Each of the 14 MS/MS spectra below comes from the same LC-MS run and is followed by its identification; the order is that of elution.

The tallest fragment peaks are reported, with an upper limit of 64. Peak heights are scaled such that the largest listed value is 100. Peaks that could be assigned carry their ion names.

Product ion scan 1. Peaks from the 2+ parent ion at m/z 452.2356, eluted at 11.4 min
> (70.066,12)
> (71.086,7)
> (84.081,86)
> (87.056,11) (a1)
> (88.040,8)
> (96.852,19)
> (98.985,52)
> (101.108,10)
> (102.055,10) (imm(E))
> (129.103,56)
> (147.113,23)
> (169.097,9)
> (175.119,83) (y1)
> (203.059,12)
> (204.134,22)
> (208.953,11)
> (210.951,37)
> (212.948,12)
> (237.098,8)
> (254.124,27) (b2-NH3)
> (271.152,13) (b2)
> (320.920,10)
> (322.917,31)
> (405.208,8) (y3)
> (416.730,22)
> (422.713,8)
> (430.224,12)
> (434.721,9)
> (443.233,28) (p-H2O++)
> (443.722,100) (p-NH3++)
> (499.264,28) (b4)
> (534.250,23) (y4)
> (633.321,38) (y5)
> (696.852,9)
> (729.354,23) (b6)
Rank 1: NRVETER (confidence 0.98)
Cleavages seen: 4 of 6 | Precursor neutral mass: 902.457 Da | Stretches of unproven order: N1-R2, T5-E6

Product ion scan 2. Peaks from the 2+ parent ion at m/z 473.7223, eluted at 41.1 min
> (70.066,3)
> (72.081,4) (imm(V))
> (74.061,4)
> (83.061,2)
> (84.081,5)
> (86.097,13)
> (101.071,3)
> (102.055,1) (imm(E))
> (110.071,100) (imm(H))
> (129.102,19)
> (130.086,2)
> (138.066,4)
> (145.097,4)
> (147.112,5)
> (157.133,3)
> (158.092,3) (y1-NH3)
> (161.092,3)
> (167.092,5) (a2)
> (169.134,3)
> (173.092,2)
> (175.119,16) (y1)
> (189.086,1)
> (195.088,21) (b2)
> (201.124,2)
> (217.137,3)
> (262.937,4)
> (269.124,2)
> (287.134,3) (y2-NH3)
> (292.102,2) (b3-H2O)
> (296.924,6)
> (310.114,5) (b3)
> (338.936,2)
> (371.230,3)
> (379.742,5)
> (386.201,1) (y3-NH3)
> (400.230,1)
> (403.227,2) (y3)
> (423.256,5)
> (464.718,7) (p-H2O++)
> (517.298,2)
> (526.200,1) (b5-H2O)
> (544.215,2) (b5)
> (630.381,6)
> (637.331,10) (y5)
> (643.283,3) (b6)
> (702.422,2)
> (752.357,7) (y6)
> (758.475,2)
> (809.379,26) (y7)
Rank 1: HGDSFVER (confidence 0.99)
Cleavages seen: 6 of 7 | Protein: Pyochelin synthetase PchF (pchF, Q9HWG4) | Taxon: Pseudomonas aeruginosa | Precursor neutral mass: 945.430 Da | Stretches of unproven order: S4-F5

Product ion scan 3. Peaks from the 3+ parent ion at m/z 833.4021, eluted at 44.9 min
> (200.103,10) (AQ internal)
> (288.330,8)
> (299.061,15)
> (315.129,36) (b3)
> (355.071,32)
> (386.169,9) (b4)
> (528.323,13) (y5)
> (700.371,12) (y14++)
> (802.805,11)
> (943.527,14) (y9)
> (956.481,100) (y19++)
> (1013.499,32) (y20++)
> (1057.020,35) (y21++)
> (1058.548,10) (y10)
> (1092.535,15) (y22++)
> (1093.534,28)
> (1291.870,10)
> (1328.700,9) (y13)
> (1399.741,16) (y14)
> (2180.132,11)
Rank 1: DAQASNPDSNVAAAQDGTEKPAGKR (confidence 0.90)
Cleavages seen: 9 of 24 | Protein: ATP-dependent RNA helicase RhlE (rhlE, Q9I689) | Taxon: Pseudomonas aeruginosa | Precursor neutral mass: 2497.184 Da | Stretches of unproven order: D1-Q3, P7-V11, A13-Q15, G17-K20, P21-R25

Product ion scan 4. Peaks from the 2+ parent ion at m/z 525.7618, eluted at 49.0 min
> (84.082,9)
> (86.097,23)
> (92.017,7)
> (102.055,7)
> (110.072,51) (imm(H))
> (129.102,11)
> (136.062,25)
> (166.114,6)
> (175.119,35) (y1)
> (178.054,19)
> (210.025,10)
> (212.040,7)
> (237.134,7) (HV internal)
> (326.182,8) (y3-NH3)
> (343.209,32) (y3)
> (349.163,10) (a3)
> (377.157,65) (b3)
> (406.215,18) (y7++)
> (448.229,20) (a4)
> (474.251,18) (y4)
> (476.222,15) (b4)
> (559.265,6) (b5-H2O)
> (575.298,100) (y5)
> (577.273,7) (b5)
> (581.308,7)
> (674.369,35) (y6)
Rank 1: [Gln->pyro-Glu]-QQHVTMPAR (confidence 0.99)
Cleavages seen: 6 of 8 | Protein: Glutamine synthetase (glnA, Q9HU65) | Taxon: Pseudomonas aeruginosa | Precursor neutral mass: 1049.509 Da | Stretches of unproven order: Q1-Q2, P7-A8

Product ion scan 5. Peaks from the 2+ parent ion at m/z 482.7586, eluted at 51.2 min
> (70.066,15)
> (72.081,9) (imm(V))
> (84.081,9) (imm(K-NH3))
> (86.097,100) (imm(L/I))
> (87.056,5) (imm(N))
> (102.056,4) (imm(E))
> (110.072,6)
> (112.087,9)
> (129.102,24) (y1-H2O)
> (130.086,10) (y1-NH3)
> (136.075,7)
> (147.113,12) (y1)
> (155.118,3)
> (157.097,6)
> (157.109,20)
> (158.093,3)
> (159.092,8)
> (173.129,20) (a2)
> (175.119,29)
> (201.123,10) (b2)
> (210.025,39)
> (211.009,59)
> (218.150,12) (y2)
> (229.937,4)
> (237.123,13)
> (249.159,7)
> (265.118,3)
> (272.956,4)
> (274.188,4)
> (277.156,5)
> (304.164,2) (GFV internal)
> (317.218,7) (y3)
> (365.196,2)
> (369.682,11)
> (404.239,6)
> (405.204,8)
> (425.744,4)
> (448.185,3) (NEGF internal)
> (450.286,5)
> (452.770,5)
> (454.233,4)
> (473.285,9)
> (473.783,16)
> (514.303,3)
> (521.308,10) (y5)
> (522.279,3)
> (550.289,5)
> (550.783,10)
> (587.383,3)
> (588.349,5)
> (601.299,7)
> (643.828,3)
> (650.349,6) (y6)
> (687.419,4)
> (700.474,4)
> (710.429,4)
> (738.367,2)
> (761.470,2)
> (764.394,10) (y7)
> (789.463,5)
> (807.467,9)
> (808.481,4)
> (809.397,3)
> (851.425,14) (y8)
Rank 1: LSNEGFVAK (confidence 0.99)
Cleavages seen: 7 of 8 | Protein: Valine--tRNA ligase (valS, Q9HXH0) | Taxon: Pseudomonas aeruginosa | Precursor neutral mass: 963.503 Da | Stretches of unproven order: G5-F6

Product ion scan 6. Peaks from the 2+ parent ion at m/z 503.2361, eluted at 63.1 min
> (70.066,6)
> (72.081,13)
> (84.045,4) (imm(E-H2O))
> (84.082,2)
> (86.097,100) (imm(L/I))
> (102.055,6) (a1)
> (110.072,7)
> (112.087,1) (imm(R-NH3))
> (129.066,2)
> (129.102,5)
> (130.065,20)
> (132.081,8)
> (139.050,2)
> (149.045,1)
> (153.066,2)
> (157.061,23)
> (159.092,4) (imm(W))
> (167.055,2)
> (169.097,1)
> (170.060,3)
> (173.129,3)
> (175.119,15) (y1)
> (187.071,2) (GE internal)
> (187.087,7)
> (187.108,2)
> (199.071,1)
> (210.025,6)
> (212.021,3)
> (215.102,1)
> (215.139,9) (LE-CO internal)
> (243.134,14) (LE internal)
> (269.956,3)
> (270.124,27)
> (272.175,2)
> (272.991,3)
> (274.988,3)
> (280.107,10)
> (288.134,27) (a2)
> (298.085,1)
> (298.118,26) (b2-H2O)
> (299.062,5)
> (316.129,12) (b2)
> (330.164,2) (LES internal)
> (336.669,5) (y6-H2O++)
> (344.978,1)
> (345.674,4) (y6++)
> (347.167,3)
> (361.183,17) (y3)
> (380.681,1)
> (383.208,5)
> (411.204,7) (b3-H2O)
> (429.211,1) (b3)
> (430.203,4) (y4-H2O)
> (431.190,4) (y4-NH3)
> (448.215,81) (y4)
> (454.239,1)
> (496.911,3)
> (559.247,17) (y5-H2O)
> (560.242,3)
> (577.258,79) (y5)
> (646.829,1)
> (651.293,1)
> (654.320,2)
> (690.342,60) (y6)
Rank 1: EWLESGER (confidence 0.99)
Cleavages seen: 5 of 7 | Protein: PvdL (pvdL, Q9I157) | Taxon: Pseudomonas aeruginosa | Precursor neutral mass: 1004.458 Da | Stretches of unproven order: E1-W2, G6-E7

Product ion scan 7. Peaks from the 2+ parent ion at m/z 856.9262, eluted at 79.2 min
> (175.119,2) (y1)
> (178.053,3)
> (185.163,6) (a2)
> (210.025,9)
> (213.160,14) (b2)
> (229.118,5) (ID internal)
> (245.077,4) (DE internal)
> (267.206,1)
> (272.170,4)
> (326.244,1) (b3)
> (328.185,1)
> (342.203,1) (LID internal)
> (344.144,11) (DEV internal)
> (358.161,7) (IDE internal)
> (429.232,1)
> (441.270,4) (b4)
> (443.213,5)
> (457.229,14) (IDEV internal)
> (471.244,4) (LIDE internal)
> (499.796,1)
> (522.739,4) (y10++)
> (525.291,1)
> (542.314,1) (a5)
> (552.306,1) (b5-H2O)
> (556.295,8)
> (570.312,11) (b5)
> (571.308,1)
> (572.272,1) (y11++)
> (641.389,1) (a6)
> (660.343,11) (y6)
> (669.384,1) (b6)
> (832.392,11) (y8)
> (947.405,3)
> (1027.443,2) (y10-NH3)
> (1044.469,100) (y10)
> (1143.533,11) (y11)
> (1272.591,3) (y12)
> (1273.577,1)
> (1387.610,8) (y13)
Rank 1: VLIDEVPDGDAGQTQR (confidence 0.99)
Cleavages seen: 8 of 15 | Protein: Probable pili assembly chaperone (PA4651, Q9HVE1) | Taxon: Pseudomonas aeruginosa | Precursor neutral mass: 1711.838 Da | Stretches of unproven order: V1-L2, P7-D8, G9-D10, A11-Q15

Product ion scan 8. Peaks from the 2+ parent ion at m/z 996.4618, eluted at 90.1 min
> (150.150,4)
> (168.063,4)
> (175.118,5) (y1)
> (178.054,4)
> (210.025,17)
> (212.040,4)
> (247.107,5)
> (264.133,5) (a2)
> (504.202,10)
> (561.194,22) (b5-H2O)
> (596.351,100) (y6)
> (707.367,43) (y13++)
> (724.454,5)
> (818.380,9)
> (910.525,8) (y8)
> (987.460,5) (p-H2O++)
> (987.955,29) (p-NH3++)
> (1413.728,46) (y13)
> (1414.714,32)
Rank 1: QYGDDPGGYEWKPPAGVR (confidence 0.90)
Cleavages seen: 4 of 17 | Protein: FAD-binding FR-type domain-containing protein (PA2033, Q9I282) | Taxon: Pseudomonas aeruginosa | Precursor neutral mass: 1990.909 Da | Stretches of unproven order: Q1-D5, P6-E10, W11-K12, P13-V17

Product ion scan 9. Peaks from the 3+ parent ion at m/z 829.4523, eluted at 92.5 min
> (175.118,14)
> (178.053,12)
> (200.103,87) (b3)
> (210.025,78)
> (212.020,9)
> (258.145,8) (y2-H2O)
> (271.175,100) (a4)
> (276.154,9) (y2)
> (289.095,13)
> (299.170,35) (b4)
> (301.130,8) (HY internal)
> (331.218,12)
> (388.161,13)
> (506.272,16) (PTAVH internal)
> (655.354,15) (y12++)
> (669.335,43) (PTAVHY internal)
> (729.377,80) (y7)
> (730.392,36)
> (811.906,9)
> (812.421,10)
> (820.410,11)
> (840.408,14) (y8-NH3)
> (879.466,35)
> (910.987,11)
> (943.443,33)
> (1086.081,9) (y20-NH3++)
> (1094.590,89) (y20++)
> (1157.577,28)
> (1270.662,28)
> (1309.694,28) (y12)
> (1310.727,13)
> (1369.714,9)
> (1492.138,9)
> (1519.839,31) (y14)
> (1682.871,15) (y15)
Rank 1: AAGVPTAVHYPIPLNKQPAVADEK (confidence 0.90)
Cleavages seen: 7 of 23 | Protein: UDP-2-acetamido-2-deoxy-3-oxo-D-glucuronate aminotransferase (wbpE, Q9HZ76) | Taxon: Pseudomonas aeruginosa | Precursor neutral mass: 2485.335 Da | Stretches of unproven order: A1-G3, P5-H9, P11-I12, P13-Q17, P18-D22, E23-K24
Another precursor seems to contribute: C[Carbamidomethyl]QVITLGEEVAGPER (2+, m/z 829.41): y1 175.12, b2 289.10, b3 388.16, y9 943.44, y11 1157.58, y12 1270.66

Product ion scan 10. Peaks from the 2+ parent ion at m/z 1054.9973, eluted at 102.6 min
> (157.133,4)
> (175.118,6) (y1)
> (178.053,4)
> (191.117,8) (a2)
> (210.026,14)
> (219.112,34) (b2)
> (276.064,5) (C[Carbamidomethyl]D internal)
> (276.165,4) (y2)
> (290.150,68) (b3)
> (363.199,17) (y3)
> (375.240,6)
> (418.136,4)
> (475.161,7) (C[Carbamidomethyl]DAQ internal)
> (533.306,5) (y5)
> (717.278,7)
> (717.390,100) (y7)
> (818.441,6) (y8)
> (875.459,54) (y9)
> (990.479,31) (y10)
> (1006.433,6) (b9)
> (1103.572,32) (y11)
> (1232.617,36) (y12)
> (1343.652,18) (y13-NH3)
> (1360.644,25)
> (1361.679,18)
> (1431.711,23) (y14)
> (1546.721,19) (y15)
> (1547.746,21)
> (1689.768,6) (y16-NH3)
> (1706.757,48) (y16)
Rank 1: AFAIC[Carbamidomethyl]DAQELDGTPSGLSTR (confidence 0.99)
Cleavages seen: 15 of 19 | Protein: GS catalytic domain-containing protein (PA3356, Q9HYP0) | Taxon: Pseudomonas aeruginosa | Precursor neutral mass: 2107.980 Da | Stretches of unproven order: A1-F2, A7-Q8, P14-S15, G16-L17

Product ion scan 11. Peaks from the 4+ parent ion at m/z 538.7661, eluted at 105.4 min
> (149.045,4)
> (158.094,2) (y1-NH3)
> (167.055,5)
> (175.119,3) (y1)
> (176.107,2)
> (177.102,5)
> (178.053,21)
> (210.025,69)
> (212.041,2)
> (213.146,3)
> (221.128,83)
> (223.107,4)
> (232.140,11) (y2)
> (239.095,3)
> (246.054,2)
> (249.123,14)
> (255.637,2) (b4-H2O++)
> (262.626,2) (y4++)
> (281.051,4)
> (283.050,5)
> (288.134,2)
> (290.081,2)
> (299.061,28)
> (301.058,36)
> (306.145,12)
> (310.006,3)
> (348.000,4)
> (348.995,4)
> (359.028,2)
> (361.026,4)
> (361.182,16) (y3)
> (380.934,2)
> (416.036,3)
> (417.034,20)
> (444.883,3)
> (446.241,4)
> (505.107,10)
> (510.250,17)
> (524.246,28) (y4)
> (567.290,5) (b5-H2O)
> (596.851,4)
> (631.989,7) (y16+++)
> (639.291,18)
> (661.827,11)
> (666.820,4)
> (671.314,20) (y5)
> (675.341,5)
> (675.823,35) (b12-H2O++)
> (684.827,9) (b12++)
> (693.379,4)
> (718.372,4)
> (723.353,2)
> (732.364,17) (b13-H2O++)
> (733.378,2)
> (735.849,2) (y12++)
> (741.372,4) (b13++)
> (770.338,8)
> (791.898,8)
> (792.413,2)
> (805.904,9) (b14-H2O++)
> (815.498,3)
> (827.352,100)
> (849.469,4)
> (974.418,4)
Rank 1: EELRGPTGERNELFYEGR (confidence 0.90)
Cleavages seen: 8 of 17 | Protein: Bifunctional protein PutA (putA, Q9I5F6) | Taxon: Pseudomonas aeruginosa | Precursor neutral mass: 2151.035 Da | Stretches of unproven order: L3-P6, T7-E12

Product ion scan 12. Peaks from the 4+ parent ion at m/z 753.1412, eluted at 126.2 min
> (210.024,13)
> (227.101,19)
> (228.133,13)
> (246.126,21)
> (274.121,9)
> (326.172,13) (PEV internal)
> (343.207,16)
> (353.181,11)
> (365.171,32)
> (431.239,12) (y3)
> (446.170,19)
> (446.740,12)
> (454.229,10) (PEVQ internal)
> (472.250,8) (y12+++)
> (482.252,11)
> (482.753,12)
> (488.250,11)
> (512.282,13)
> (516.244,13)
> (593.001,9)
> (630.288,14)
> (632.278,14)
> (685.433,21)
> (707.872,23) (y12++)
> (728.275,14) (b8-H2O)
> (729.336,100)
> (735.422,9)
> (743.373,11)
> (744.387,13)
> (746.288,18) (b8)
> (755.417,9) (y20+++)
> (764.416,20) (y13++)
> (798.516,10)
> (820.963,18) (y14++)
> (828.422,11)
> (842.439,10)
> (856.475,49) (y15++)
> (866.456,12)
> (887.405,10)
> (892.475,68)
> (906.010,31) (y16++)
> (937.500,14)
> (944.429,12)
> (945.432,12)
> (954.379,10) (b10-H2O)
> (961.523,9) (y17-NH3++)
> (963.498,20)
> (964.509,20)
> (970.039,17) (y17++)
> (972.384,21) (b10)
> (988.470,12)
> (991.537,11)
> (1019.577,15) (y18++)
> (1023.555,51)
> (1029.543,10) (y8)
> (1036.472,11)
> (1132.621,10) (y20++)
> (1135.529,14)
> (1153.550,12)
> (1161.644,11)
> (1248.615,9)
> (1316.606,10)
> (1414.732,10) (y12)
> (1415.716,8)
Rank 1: QAEGDTGSPEVQVALLSANINKLQDHFK (confidence 0.90)
Cleavages seen: 10 of 27 | Protein: Small ribosomal subunit protein uS15 (rpsO, Q9HV58) | Taxon: Pseudomonas aeruginosa | Precursor neutral mass: 3008.536 Da | Stretches of unproven order: Q1-S8, P9-E10, S17-I20, N21-D25, H26-K28
Another precursor seems to contribute: C[Carbamidomethyl]LGDIALVDAEQAAHLAEWGSAPC[Carbamidomethyl]EPAR (4+, m/z 752.61): b2 274.12, y3 343.21, b4 446.17, b6 630.29, y5 632.28, y6 729.34, b7 743.37, b8 842.44, y8 887.41, y9 944.43

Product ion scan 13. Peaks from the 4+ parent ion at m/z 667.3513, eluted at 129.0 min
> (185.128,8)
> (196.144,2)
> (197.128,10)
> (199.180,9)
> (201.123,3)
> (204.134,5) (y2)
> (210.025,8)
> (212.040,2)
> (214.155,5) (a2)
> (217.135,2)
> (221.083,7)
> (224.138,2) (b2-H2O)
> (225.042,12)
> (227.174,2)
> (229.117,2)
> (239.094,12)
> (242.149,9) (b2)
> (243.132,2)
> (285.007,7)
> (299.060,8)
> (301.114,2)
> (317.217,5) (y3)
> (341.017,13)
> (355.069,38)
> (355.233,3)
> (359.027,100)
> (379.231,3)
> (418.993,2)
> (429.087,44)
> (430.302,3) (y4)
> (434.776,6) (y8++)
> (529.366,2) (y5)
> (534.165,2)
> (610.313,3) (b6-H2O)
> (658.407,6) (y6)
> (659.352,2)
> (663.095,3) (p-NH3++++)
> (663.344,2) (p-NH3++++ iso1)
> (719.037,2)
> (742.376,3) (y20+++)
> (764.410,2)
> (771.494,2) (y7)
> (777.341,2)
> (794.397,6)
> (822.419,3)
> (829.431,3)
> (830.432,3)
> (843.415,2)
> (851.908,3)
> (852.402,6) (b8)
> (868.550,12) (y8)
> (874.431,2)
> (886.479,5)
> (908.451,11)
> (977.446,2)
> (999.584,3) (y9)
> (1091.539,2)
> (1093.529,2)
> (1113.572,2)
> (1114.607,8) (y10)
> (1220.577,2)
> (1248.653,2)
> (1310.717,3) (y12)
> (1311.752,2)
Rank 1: QLTVADSHFDNKPVDMPLEVLLGK (confidence 0.99)
Cleavages seen: 13 of 23 | Protein: Phosphoribosylformylglycinamidine synthase (purL, Q9HXN2) | Taxon: Pseudomonas aeruginosa | Precursor neutral mass: 2665.376 Da | Stretches of unproven order: Q1-L2, T3-V4, A5-H8, F9-K12, P13-V14, G23-K24

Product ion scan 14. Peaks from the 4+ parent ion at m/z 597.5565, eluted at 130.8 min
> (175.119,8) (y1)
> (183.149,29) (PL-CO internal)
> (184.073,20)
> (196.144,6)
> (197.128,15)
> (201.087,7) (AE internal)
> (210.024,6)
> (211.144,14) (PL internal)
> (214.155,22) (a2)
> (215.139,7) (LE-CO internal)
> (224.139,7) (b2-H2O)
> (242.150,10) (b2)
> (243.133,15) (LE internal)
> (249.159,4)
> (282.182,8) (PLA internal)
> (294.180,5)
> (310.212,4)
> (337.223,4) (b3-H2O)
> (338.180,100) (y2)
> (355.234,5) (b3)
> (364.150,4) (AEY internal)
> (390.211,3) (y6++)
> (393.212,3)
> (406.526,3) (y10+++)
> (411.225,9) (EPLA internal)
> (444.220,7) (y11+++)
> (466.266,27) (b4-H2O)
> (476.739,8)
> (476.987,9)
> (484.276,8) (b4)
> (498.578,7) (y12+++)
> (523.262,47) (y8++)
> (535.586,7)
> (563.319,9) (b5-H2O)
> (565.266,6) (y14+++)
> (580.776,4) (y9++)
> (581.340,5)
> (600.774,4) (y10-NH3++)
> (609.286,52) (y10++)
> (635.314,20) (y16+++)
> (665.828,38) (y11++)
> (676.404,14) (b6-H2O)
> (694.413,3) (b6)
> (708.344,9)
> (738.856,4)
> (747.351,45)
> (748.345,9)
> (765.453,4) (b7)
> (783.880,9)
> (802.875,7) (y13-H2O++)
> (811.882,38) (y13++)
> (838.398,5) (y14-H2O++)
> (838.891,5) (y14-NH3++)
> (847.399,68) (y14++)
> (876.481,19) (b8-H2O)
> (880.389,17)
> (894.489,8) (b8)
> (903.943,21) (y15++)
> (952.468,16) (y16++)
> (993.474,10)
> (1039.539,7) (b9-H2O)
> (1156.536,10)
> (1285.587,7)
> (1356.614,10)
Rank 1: QLLEPLAEYLGDHEIGRDYR (confidence 0.99)
Cleavages seen: 14 of 19 | Protein: L-ornithine N(5)-monooxygenase (pvdA, Q51548) | Taxon: Pseudomonas aeruginosa | Precursor neutral mass: 2386.197 Da | Stretches of unproven order: Q1-L2, H13-E14, I15-D18

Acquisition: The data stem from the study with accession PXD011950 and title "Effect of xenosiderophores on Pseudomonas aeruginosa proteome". Sample source (organism): Pseudomonas aeruginosa PAO1. Sample details: strain: PAO1; material: cell lysate; medium: iron-starvation medium. Proteins were subjected to digestion with trypsin. Data were collected on Q Exactive.